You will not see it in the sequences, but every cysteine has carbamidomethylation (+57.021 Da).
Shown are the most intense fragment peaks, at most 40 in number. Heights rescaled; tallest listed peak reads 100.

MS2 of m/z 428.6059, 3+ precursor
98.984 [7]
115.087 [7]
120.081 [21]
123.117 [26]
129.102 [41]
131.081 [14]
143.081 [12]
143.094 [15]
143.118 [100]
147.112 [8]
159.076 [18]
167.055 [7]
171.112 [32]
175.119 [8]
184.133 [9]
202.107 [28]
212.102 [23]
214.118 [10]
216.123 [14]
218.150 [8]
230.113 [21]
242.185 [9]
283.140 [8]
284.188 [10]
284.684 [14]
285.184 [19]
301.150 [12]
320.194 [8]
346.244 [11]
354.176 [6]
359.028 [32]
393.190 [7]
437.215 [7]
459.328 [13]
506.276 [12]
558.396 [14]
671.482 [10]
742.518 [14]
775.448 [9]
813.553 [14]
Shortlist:
- AVASAAAALVLKAK [firm]
Precursor error: -1.1 ppm; Share of listed intensity explained: 50%; Backbone bonds with an ion: 9 of 13; Protein match: Talin-1 (TLN1, Q9Y490); Protein positions: 674-687; Neutral mass: 1282.796 Da; Residues whose order the peaks leave open: A1-V2, A3-A6
Peak assignments: [(129.102, "y1-H2O"), (143.118, "a2"), (147.112, "y1"), (171.112, "b2"), (212.102, "internal-ASA-H2O"), (214.118, "internal-AAA"), (218.150, "y2"), (230.113, "internal-ASA"), (301.150, "internal-ASAA"), (346.244, "y3"), (459.328, "y4"), (558.396, "y5"), (671.482, "y6"), (742.518, "y7"), (813.553, "y8")]

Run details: Source species: Homo sapiens. Sample details: clinical group: rheumatoid arthritis; material: CD14+ monocytes; method: LC-MS/MS Q Exactive. The protein sample was treated with trypsin for digestion. Ions fragmented via HCD.